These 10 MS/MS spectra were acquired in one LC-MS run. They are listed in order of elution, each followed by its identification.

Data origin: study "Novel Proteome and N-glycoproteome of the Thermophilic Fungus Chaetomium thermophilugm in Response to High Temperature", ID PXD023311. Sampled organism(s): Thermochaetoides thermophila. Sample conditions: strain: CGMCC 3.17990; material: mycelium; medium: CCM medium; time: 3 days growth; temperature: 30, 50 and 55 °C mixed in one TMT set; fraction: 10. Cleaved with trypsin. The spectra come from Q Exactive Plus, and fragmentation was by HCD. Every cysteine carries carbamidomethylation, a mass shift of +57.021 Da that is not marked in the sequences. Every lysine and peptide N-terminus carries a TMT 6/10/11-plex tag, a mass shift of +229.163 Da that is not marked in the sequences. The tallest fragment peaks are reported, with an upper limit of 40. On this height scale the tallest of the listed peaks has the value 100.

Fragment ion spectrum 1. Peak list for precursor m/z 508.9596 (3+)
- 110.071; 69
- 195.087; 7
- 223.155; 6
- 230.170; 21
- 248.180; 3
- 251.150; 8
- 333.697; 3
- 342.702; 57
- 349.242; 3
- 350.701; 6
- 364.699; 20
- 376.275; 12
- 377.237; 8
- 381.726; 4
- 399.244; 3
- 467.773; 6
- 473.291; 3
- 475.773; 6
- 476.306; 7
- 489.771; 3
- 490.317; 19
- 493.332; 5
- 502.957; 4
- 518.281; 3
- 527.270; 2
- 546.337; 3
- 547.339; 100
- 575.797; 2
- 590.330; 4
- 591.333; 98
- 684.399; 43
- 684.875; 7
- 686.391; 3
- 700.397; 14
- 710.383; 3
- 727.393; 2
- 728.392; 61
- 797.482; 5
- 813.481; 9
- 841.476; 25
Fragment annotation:
376.275  y1
490.317  y2
547.339  y3
684.399  y4
342.702  y4²⁺
797.482  y5
399.244  y5²⁺
467.773  y6²⁺
377.237  b1
476.306  b2
591.333  b3
728.392  b4
364.699  b4²⁺
841.476  b5
489.771  b6²⁺
518.281  b7²⁺
473.291  y2-NH3
710.383  b4-H2O
349.242  a1
700.397  a4
813.481  a5
502.957  prec-H2O³⁺
195.087  internal-HG
223.155  internal-HL-CO
251.150  internal-HL
110.071  H immonium
230.170  cleaved tag
Call: FVDHLHGNK
Posterior probability: 99%
Lower-ranked matches: none in contention
Species: Chaetomium thermophilum
Neutral mass: 1523.857 Da
Stretches of unproven order: none

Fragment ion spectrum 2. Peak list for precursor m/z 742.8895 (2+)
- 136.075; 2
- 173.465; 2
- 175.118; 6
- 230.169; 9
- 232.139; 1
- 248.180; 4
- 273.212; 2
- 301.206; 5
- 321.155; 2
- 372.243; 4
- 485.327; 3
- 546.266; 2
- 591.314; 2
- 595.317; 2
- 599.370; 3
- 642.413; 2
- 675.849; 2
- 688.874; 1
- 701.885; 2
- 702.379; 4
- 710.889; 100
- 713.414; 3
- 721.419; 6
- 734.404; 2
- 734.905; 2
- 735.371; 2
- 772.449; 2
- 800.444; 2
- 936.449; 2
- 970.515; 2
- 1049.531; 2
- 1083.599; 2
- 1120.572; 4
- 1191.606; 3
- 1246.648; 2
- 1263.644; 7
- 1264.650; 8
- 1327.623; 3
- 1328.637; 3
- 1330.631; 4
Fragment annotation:
175.118  y1
301.206  b1
372.243  b2
485.327  b3
599.370  b4
713.414  b5
800.444  b6
321.155  y2-NH3
936.449  y8-CH4SO
1049.531  y9-CH4SO
1120.572  y10-CH4SO
970.515  b8-CH4SO
1083.599  b9-CH4SO
273.212  a1
772.449  a6
710.889  prec-CH4SO²⁺
136.075  Y immonium
230.169  cleaved tag
Call: AALNNSM[Oxidation]SLYR
Posterior probability: 90%
Lower-ranked matches: none in contention
Species: Chaetomium thermophilum
Neutral mass: 1483.764 Da
Stretches of unproven order: M7-Y10

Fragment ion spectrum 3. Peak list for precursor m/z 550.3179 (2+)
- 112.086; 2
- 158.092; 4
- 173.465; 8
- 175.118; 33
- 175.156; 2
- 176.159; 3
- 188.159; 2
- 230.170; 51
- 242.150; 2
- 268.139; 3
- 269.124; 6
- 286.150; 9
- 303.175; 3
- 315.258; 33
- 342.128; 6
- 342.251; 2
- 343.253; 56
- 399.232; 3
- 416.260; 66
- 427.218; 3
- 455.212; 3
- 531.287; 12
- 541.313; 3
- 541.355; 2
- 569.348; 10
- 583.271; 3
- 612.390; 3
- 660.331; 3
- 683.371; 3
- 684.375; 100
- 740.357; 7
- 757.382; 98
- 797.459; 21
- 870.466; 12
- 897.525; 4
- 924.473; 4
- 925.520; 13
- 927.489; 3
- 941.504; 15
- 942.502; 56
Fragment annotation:
175.118  y1
303.175  y2
416.260  y3
531.287  y4
660.331  y5
757.382  y6
343.253  b1
569.348  b3
684.375  b4
797.459  b5
925.520  b6
158.092  y1-NH3
286.150  y2-NH3
399.232  y3-NH3
740.357  y6-NH3
315.258  a1
541.355  a3
897.525  a6
541.313  prec-H2O²⁺
242.150  internal-IQ
342.128  internal-PED
455.212  internal-PEDI
583.271  internal-PEDIQ
112.086  R-NH3 immonium
230.170  cleaved tag
Call: LPEDIQR
Posterior probability: 99%
Lower-ranked matches: none in contention
Species: Chaetomium thermophilum
Neutral mass: 1098.621 Da
Stretches of unproven order: none

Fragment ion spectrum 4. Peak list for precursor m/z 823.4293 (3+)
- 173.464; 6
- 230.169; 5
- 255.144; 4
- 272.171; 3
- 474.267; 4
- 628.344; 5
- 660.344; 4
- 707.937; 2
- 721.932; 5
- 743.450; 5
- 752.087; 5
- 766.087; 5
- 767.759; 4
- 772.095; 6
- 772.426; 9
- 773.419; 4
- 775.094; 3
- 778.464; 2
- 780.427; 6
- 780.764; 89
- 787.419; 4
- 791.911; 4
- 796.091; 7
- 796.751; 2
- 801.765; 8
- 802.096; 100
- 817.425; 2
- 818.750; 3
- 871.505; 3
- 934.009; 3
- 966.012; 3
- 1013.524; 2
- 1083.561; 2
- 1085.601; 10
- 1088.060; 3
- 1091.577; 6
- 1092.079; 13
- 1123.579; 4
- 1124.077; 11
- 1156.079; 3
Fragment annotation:
272.171  y2
474.267  y4
743.450  b5
871.505  b6
1085.601  b8
721.932  b9²⁺
255.144  y2-NH3
802.096  prec-CH4SO³⁺
817.425  prec-H2O³⁺
230.169  cleaved tag
Call: GLTLEQVDKM[Oxidation]M[Oxidation]EETTPR
Posterior probability: 90%
Lower-ranked matches: none in contention
Species: Chaetomium thermophilum
Neutral mass: 2467.266 Da
Stretches of unproven order: G1-E5, V7-D8, M10-E13, P16-R17

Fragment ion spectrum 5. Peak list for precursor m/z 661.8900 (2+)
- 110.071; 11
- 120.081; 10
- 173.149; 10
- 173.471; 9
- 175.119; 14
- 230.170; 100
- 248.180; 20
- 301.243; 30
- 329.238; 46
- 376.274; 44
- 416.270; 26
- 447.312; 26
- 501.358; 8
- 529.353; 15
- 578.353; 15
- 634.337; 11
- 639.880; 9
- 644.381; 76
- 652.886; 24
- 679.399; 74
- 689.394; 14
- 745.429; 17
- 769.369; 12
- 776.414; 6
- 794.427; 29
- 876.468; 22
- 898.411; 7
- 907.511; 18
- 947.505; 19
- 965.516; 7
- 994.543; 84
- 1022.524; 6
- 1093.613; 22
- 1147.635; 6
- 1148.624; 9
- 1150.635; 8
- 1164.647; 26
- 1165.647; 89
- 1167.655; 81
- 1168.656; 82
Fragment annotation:
376.274  y1
447.312  y2
578.353  y3
679.399  y4
794.427  y5
907.511  y6
994.543  y7
329.238  b1
416.270  b2
529.353  b3
644.381  b4
745.429  b5
876.468  b6
947.505  b7
776.414  y5-H2O
301.243  a1
501.358  a3
652.886  prec-H2O²⁺
230.170  cleaved tag
Call: VSLDTMAK
Posterior probability: 99%
Lower-ranked matches: none in contention
Species: Chaetomium thermophilum
Neutral mass: 1321.765 Da
Stretches of unproven order: none

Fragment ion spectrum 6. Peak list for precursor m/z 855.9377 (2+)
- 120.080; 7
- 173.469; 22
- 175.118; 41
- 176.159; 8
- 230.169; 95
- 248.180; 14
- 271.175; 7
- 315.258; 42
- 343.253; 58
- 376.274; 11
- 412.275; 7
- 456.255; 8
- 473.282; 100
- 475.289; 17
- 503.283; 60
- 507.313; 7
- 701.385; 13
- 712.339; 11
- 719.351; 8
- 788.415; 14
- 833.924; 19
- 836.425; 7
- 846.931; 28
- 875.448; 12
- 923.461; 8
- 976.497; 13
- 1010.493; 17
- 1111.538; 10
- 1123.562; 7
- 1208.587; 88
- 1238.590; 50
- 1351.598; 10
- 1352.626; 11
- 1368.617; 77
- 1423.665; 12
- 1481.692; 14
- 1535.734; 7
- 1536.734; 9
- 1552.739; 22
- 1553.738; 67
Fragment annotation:
175.118  y1
473.282  y4
836.425  y7
923.461  y8
1010.493  y9
1111.538  y10
1208.587  y11
1368.617  y12
343.253  b1
503.283  b2
701.385  b4
788.415  b5
875.448  b6
976.497  b7
1123.562  b8
1238.590  b9
1352.626  b10
1423.665  b11
271.175  y2-NH3
456.255  y4-NH3
1351.598  y12-NH3
315.258  a1
475.289  a2
846.931  prec-H2O²⁺
120.080  F immonium
230.169  cleaved tag
Call: ICPTSSTFDNAIR
Posterior probability: 99%
Lower-ranked matches: none in contention
Species: Chaetomium thermophilum
Neutral mass: 1709.861 Da
Stretches of unproven order: none

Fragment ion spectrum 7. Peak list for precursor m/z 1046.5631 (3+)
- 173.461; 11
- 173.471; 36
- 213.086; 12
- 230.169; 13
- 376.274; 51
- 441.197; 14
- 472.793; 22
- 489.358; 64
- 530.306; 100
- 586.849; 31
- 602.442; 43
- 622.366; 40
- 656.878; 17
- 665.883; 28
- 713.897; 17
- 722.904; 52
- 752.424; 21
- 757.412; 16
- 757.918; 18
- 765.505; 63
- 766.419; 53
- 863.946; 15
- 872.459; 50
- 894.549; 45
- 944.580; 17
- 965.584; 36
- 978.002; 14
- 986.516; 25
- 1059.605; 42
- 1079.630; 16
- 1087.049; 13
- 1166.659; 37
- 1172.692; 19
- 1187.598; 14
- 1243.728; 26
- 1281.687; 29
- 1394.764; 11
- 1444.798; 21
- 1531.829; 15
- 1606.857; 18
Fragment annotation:
376.274  y1
489.358  y2
602.442  y3
765.505  y4
894.549  y5
965.584  y6
1079.630  y7
1166.659  y8
1281.687  y9
1394.764  y10
1606.857  y12
944.580  b4
472.793  b4²⁺
1059.605  b5
530.306  b5²⁺
1172.692  b6
586.849  b6²⁺
1243.728  b7
622.366  b7²⁺
665.883  b8²⁺
1444.798  b9
722.904  b9²⁺
1531.829  b10
766.419  b10²⁺
872.459  b12²⁺
986.516  b14²⁺
1087.049  b16²⁺
656.878  b8-H2O²⁺
713.897  b9-H2O²⁺
757.412  b10-H2O²⁺
863.946  b12-NH3²⁺
978.002  b14-NH3²⁺
213.086  internal-PD
441.197  internal-PDLD
230.169  cleaved tag
757.918  b10-H2O²⁺ M+1
Call: KLEDDIASNSPDLDSNAEYILK
Posterior probability: 99%
Lower-ranked matches: none in contention
Species: Chaetomium thermophilum
Neutral mass: 3136.667 Da
Stretches of unproven order: K1-D4, P11-D12

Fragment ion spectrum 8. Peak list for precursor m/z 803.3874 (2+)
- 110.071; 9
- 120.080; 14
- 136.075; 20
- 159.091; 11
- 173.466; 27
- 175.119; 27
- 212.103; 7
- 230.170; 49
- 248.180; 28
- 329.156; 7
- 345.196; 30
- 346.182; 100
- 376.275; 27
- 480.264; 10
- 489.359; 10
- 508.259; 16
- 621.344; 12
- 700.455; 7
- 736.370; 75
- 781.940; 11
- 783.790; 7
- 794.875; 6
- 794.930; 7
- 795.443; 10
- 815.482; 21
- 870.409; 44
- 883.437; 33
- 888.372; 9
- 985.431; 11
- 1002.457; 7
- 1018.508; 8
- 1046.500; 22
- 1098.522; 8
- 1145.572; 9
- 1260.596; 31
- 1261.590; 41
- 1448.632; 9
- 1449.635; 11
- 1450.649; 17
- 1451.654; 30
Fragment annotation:
175.119  y1
346.182  y3
870.409  y7
985.431  y8
1098.522  y9
1261.590  y10
345.196  b1
508.259  b2
621.344  b3
736.370  b4
883.437  b5
1046.500  b6
1145.572  b7
1260.596  b8
329.156  y3-NH3
480.264  a2
1018.508  a6
794.875  prec-NH3²⁺
120.080  F immonium
136.075  Y immonium
230.170  cleaved tag
Call: DYLDFYVDGNR
Posterior probability: 99%
Lower-ranked matches: none in contention
Species: Chaetomium thermophilum
Neutral mass: 1604.760 Da
Stretches of unproven order: G9-N10

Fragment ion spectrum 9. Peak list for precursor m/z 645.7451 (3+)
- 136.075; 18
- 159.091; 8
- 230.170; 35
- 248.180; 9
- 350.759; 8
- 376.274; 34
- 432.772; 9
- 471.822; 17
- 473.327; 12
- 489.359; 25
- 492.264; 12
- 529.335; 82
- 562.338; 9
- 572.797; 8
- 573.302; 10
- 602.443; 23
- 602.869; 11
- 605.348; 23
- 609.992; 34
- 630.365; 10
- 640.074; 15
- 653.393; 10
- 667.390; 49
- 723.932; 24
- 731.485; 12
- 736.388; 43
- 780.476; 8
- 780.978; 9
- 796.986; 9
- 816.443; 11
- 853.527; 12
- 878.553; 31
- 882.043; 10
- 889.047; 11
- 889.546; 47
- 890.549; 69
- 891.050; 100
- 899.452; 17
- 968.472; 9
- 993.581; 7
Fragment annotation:
376.274  y1
489.359  y2
602.443  y3
731.485  y4
878.553  y5
993.581  y6
796.986  y9²⁺
350.759  b2²⁺
471.822  b4²⁺
529.335  b5²⁺
602.869  b6²⁺
667.390  b7²⁺
723.932  b8²⁺
780.476  b9²⁺
230.170  cleaved tag
780.978  b9²⁺ M+1
Call: LKIEDFELLK
Posterior probability: 90%
Lower-ranked matches: none in contention
Species: Chaetomium thermophilum
Neutral mass: 1934.213 Da
Stretches of unproven order: I3-E4

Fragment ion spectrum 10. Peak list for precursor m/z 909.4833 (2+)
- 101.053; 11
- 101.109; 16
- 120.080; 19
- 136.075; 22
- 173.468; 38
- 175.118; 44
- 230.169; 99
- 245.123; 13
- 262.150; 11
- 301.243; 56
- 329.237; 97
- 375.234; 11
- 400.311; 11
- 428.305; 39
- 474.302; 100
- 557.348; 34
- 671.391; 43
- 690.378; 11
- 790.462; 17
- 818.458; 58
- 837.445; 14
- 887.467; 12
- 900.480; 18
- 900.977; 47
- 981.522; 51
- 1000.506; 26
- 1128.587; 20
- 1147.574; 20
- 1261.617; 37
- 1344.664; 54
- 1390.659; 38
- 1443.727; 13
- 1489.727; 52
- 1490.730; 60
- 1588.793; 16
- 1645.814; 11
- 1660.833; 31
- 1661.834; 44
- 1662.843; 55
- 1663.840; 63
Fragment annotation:
175.118  y1
262.150  y2
375.234  y3
474.302  y4
690.378  y6
837.445  y7
1000.506  y8
1147.574  y9
1261.617  y10
1390.659  y11
1489.727  y12
329.237  b1
428.305  b2
557.348  b3
671.391  b4
818.458  b5
981.522  b6
1128.587  b7
1344.664  b9
1443.727  b10
245.123  y2-NH3
301.243  a1
400.311  a2
790.462  a5
900.480  prec-H2O²⁺
900.977  prec-NH3²⁺
120.080  F immonium
136.075  Y immonium
230.169  cleaved tag
1490.730  y12 M+1
Call: VVENFYFTDVISR
Posterior probability: 99%
Lower-ranked matches: none in contention
Species: Chaetomium thermophilum
Neutral mass: 1816.952 Da
Stretches of unproven order: T8-D9